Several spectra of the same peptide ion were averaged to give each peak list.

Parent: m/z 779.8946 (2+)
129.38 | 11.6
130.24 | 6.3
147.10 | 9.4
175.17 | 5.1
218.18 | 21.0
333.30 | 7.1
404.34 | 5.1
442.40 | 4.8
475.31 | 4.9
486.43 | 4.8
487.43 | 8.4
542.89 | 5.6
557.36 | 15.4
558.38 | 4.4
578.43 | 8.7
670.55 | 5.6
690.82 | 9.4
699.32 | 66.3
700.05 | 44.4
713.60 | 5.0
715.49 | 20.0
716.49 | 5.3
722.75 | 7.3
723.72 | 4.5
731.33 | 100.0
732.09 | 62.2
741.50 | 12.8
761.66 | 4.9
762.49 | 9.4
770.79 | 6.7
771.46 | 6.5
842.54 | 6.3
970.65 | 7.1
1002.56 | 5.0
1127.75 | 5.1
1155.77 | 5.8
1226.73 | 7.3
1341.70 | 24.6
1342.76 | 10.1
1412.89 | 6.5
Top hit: IRGDDLATQNAADAK (confidence 99%)
Modifications: none | Chemical formula: C63H107N21O25 | Share of listed intensity explained: 32% | Order not fixed by the main ion series: I1-D4
Ions assigned: 147.10 y1; 218.18 y2; 333.30 y3; 404.34 y4; 475.31 y5; 1002.56 y10; 442.40 b4; 557.36 b5; 670.55 b6; 741.50 b7; 842.54 b8; 970.65 b9; 542.89 b10²⁺; 1155.77 b11; 578.43 b11²⁺; 1226.73 b12; 1341.70 b13; 1412.89 b14; 1127.75 a11; 558.38 b5 isotope; 1342.76 b13 isotope

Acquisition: The sample derives from Zea mays. Fragmentation was carried out by HCD. Fragment tolerance: 0.5 m/z.